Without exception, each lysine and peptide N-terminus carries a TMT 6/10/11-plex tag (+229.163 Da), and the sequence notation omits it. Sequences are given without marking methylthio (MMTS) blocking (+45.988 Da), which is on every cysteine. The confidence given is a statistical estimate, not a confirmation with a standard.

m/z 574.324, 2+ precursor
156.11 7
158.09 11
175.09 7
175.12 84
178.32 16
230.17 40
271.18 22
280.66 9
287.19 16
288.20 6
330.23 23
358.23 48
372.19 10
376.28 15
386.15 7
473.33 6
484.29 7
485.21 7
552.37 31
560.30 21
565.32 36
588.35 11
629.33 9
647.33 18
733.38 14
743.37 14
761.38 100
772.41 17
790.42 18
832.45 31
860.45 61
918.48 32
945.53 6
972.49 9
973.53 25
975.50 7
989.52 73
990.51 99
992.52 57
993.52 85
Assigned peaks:
| m/z | ion |
|---|---|
| 175.12 | y(1) +R |
| 288.20 | y(2) +L |
| 588.35 | y(5) +SNV |
| 790.42 | y(6) +W(ox) |
| 287.19 | b(1) +G |
| 358.23 | b(2) +A |
| 560.30 | b(3) +W(ox) |
| 647.33 | b(4) +S |
| 761.38 | b(5) +N |
| 860.45 | b(6) +V |
| 973.53 | b(7) +L |
| 158.09 | y(1)-NH3 |
| 271.18 | y(2)-NH3 |
| 484.29 | y(4)-NH3 |
| 772.41 | y(6)-H2O |
| 629.33 | b(4)-H2O |
| 743.37 | b(5)-H2O |
| 330.23 | a(2) |
| 733.38 | a(5) |
| 832.45 | a(6) |
| 945.53 | a(7) |
| 565.32 | parent-H2O^2+ |
| 230.17 | whole tag |
Peptide: GAW(ox)SNVLR
Match probability: 90%
Other contenders: n/a
Modified residues: oxidation on W3 | Intensity explained: 57% | Bonds covered: 7 of 7 | Neutral mass: 1146.633 Da

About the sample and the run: In terms of species, the sample is from Mus musculus. Conditions of this sample: strain: C57BL/6J; material: quadriceps muscle; extract: TiO2 phosphopeptide enrichment (acetyl-lysine flow-through); sex: female; mixed groups: young, aged, aged + Corylin, pooled reference. Protease for the digest: trypsin. The experiment used Orbitrap Fusion Lumos as its mass spectrometer.